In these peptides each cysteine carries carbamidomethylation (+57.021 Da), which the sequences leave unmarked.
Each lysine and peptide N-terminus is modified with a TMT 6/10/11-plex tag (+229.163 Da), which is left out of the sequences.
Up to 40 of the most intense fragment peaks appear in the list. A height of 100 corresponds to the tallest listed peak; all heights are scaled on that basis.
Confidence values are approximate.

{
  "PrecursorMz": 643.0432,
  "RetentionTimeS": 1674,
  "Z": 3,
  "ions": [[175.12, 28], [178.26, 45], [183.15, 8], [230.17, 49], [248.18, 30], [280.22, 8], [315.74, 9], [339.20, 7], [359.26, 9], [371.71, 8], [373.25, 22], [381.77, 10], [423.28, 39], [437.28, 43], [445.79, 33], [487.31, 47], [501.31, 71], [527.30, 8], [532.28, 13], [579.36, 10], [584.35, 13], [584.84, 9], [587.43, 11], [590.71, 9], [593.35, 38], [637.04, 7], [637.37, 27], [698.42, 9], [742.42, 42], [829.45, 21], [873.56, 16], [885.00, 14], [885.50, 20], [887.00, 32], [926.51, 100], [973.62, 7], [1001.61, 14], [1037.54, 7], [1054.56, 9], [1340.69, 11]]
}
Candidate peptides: {"KASQQPSPIQTQR": 0.99}
Mods: only the fixed ones | Molecular formula: C77[13C]8H145N23[15N]2O25 | Share of listed intensity explained: 64% | Cleavages seen: 8 of 12 | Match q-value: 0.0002 | Protein: CTD small phosphatase-like protein 2 (Ctdspl2, A0A3L7HEM4) | Species: Cricetulus griseus | Neutral mass: 1926.108 Da | Residues the ladder does not order: A2-S3, P8-I9, Q10-Q12
Peak assignments: [(926.51, "y8"), (501.31, "b5(2+)"), (230.17, "cleaved tag"), (437.28, "b4(2+)"), (742.42, "y6"), (593.35, "b7(2+)"), (175.12, "y1"), (637.37, "parent-17(3+)"), (373.25, "b3(2+)"), (829.45, "y7"), (873.56, "b4"), (1001.61, "b5"), (532.28, "y4"), (584.35, "b7-18(2+)"), (587.43, "b1"), (1340.69, "y12"), (1054.56, "y9"), (584.84, "b7-17(2+)"), (698.42, "b9(2+)"), (371.71, "y6(2+)"), (637.04, "parent-18(3+)"), (1037.54, "y9-17"), (973.62, "a5"), (339.20, "PIQ internal")]

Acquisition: The sample was taken from Cricetulus griseus. The sample: tmt channels: CHO-K1-IgG cells, CHL-YN-IgG cells, lung tissue (triplicates); fraction: 12. Digestion enzyme: trypsin. The peptide ions were fragmented by HCD; the mass spectrometer was Orbitrap Fusion Lumos.